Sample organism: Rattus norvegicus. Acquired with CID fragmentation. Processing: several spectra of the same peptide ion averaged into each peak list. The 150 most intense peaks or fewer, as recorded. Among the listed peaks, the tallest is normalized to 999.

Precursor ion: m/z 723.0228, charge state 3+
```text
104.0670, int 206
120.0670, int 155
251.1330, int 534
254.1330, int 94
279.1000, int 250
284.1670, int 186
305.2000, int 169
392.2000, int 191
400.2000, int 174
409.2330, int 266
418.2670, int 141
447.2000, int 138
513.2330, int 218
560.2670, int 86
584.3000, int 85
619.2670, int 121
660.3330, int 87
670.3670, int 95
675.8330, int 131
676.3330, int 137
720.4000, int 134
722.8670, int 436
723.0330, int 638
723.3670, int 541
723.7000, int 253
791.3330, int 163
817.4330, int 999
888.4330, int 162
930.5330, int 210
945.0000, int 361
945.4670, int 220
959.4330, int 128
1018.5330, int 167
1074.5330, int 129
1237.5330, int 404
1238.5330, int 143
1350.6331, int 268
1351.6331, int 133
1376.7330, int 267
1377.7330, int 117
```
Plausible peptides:
1. MFLMMHPWYIPSSQLASK: 90%
Mods: none
Chemical formula: C101H151N23O24S3
Share of listed intensity explained: 74%
Backbone bonds with an ion: 8 of 17
Source protein: RAS guanyl-releasing protein 2 (Rasgrp2, P0C643)
Protein positions: 38-55
Protein's organism: Rattus norvegicus
Peak assignments: a2 = 251.1330, b3 = 392.2000, y8²⁺ = 409.2330, y4 = 418.2670, internal-PWY = 447.2000, internal-LMMH = 513.2330, internal-PSSQLA = 584.3000, b9²⁺ = 619.2670, b10²⁺ = 675.8330, b10²⁺ isotope = 676.3330, y7 = 720.4000, p³⁺ = 723.0330, p³⁺ isotope = 723.3670, p³⁺ 2nd isotope = 723.7000, b6 = 791.3330, y8 = 817.4330, y15²⁺ = 888.4330, y9 = 930.5330, y16²⁺ = 945.0000, y17²⁺ = 1018.5330, b9 = 1237.5330, b9 isotope = 1238.5330, b10 = 1350.6331, b10 isotope = 1351.6331, y12 = 1376.7330, y12 isotope = 1377.7330